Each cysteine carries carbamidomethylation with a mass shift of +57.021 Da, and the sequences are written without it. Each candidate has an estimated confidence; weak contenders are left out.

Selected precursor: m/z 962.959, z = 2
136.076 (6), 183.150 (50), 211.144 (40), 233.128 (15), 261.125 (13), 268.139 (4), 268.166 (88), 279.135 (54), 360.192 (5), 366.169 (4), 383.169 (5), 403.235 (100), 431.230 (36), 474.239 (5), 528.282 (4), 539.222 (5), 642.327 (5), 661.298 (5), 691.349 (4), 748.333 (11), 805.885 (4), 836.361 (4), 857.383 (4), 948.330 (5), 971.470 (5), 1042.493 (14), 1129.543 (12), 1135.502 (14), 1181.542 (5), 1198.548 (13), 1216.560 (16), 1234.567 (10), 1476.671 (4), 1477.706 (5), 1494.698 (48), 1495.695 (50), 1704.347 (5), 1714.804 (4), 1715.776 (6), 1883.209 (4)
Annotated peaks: 403.235 = a4, 268.166 = b3, 279.135 = y2, 1495.695 = y14 M+1, 183.150 = a2, 1494.698 = y14, 211.144 = b2, 431.230 = b4, 1216.560 = y12-H2O, 1135.502 = y11, 261.125 = y2-H2O, 748.333 = y7, 1234.567 = y12, 136.076 = immonium Y, 360.192 = int PYV, 383.169 = int SSHA, 661.298 = y6, 474.239 = int PYVN, 366.169 = y3, 691.349 = b6, 1476.671 = y14-H2O, 1714.804 = y16, 528.282 = b5
Suggested sequence: PLGYPYVNSVSSHASSPY
Match confidence: almost certain
Elemental formula: C88H125N21O28; Calculated monoisotopic mass: 1923.9003 Da; Backbone bonds with an ion: 10 of 17; Protein: Homeobox protein DLX-1 (DLX1, P56177); Position in protein: 66-83; Protein's organism: Homo sapiens; Order taken from the database: P1-L2, N8-S11, H13-S15, P17-Y18

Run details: Sampled organism(s): Homo sapiens. Fragmentation mode: HCD.